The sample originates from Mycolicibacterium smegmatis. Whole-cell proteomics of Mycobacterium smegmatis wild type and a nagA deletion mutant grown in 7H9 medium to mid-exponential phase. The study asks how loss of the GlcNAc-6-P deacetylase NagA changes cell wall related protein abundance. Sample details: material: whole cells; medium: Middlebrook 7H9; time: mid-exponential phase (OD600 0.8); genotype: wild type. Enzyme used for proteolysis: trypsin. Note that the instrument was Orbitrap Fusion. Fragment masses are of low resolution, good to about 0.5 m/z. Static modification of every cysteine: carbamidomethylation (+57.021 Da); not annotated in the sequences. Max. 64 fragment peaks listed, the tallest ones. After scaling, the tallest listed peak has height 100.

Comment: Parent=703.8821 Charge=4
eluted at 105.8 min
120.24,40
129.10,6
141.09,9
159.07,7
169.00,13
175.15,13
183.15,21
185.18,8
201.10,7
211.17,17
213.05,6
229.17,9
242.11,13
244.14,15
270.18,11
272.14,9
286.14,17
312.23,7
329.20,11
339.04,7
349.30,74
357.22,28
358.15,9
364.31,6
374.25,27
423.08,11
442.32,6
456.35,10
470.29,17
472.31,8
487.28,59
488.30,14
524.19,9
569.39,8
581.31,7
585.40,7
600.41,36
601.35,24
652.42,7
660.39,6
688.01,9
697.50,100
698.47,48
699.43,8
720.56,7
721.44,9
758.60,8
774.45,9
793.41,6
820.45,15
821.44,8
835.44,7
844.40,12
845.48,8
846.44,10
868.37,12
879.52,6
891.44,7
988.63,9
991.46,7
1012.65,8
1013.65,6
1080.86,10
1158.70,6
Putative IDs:
  LDGALVELGLPEHPMEVPAFPLLAQR (0.99)
Formula: C129H206N32O36S
Theoretical neutral mass: 2811.4993 Da
Error: -0.0 ppm
Matched intensity: 60%
Protein's organism: Mycolicibacterium smegmatis
Residues the ladder does not order: L1-D2, E7-P14, M15-V17, P18-A19, A24-Q25
What each peak is:
120.24,40 "imm(F)"
129.10,6 "n/a"
141.09,9 "n/a"
159.07,7 "n/a"
169.00,13 "n/a"
175.15,13 "y1"
183.15,21 "n/a"
185.18,8 "n/a"
201.10,7 "a2"
211.17,17 "b2-H2O"
213.05,6 "n/a"
229.17,9 "b2"
242.11,13 "n/a"
244.14,15 "y4 2+"
270.18,11 "n/a"
272.14,9 "n/a"
286.14,17 "b3"
312.23,7 "n/a"
329.20,11 "a4"
339.04,7 "n/a"
349.30,74 "y6 2+"
357.22,28 "b4"
358.15,9 "b4 isotope"
364.31,6 "n/a"
374.25,27 "y3"
423.08,11 "y7 2+"
442.32,6 "a5"
456.35,10 "n/a"
470.29,17 "b5"
472.31,8 "n/a"
487.28,59 "y4"
488.30,14 "y4 isotope"
524.19,9 "n/a"
569.39,8 "b6"
581.31,7 "n/a"
585.40,7 "n/a"
600.41,36 "y5"
601.35,24 "n/a"
652.42,7 "n/a"
660.39,6 "n/a"
688.01,9 "n/a"
697.50,100 "y6"
698.47,48 "n/a"
699.43,8 "n/a"
720.56,7 "n/a"
721.44,9 "b14 2+"
758.60,8 "n/a"
774.45,9 "n/a"
793.41,6 "b8-H2O"
820.45,15 "n/a"
821.44,8 "n/a"
835.44,7 "n/a"
844.40,12 "y7"
845.48,8 "y7 isotope"
846.44,10 "n/a"
868.37,12 "b9 or y15 2+"
879.52,6 "n/a"
891.44,7 "n/a"
988.63,9 "n/a"
991.46,7 "n/a"
1012.65,8 "y9"
1013.65,6 "y9 isotope"
1080.86,10 "n/a"
1158.70,6 "n/a"